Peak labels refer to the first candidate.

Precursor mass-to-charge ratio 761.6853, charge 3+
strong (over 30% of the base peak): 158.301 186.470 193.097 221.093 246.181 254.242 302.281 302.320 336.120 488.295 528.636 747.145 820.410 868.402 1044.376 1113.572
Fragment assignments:
ion	m/z
y2+ +VK	246.18
y8+	820.41
y11+ +PPV	1113.57
b2+ +GY	221.09
b3+ +D	336.12
a2+	193.10
Call: GYDAGENTYQAPPVDASSVDVK
Confidence: about even

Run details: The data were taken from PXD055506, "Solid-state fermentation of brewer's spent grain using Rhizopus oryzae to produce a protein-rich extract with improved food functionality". Species in the dataset: Hordeum vulgare and Rhizopus arrhizus. Experimental condition: treatment: solid-state fermentation with Rhizopus oryzae; material: brewer's spent grain. The digestion used trypsin. Peptides were fragmented with HCD and the spectra were recorded on Q Exactive HF.